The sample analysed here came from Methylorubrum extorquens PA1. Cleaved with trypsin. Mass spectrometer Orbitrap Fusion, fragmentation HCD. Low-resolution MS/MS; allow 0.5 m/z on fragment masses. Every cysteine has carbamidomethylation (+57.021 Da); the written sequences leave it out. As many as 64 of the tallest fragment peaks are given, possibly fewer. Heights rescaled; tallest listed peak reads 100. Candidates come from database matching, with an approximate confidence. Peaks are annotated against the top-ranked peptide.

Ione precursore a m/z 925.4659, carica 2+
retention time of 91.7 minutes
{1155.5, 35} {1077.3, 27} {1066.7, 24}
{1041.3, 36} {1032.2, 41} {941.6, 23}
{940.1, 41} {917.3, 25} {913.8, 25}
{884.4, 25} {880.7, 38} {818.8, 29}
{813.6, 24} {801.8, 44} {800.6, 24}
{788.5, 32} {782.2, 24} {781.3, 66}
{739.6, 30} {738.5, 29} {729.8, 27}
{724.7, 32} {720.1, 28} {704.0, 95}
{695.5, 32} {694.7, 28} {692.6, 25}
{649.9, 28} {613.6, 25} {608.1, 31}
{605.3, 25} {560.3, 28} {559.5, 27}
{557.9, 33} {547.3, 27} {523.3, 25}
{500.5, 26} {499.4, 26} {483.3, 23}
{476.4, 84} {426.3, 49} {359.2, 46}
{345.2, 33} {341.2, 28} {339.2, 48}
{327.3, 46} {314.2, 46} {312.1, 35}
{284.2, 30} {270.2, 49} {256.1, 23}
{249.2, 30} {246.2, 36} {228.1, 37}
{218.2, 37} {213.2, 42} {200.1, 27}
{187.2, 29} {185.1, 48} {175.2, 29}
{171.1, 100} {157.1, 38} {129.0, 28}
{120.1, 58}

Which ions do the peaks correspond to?
175.2 -> y1+ +R, 476.4 -> y4+ +GPF, 547.3 -> y5+ +A, 781.3 -> y7+ +SF, 1066.7 -> y9+ +WV, 704.0 -> y13++, 171.1 -> b2+ +AV, 270.2 -> b3+ +V, 157.1 -> y1-H2O+, 738.5 -> y14-H2O++, 339.2 -> b4-H2O+, 426.3 -> b5-H2O+, 523.3 -> b6-H2O+, 120.1 -> Imm-F, 782.2 -> y7+ M+1

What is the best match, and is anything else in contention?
{"AVVSSPADGWVSFAGPFR": "99%"}

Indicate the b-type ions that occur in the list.
b2 and b3.

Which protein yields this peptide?
Membrane-bound metallopeptidase (TK0001_3585, A0A2N9AS39), residues 351 to 368; it is shared, with other genes numbering 1.

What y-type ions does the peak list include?
y1, y4, y5, y7, y9 and y13.

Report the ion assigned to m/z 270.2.
The signal at m/z 270.2 corresponds to b3+, namely the first 3 residues (AVV), charge 1+.